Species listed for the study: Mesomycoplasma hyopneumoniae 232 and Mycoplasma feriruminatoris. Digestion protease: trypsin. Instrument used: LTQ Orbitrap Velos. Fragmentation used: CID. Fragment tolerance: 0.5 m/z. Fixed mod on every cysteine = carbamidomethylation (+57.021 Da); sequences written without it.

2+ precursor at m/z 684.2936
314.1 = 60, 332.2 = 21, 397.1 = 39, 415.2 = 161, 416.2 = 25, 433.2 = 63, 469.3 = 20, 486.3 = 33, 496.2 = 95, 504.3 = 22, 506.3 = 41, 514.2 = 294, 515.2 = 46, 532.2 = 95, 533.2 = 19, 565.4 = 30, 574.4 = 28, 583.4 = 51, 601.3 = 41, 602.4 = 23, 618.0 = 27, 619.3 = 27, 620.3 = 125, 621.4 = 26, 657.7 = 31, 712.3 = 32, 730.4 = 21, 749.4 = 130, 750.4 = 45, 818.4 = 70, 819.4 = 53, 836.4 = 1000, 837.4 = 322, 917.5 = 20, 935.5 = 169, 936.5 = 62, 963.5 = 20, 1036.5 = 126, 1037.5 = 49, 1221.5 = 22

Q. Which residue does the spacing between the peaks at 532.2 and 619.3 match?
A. A residue mass of 87.0, that of serine (S), matches the observed gap of 87.1.

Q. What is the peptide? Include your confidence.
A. DSETVSENTEEK - near certain

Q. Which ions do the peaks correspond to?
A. [(314.1, "b3-H2O+"), (332.2, "b3+"), (415.2, "b4-H2O+"), (433.2, "b4+"), (504.3, "a5+"), (506.3, "y4+"), (514.2, "b5-H2O+"), (532.2, "b5+"), (533.2, "b5+ M+1"), (583.4, "y10++"), (601.3, "b6-H2O+"), (619.3, "b6+"), (620.3, "y5+"), (621.4, "y5+ M+1"), (730.4, "b7-H2O+"), (749.4, "y6+"), (750.4, "y6+ M+1"), (818.4, "y7-H2O+"), (836.4, "y7+"), (837.4, "y7+ M+1"), (917.5, "y8-H2O+"), (935.5, "y8+"), (936.5, "y8+ M+1"), (963.5, "b9+"), (1036.5, "y9+"), (1037.5, "y9+ M+1"), (1221.5, "b11+")]

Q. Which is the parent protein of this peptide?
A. Large ribosomal subunit protein uL23 (rplW, Q601L3, Mesomycoplasma hyopneumoniae), residues 101 to 112.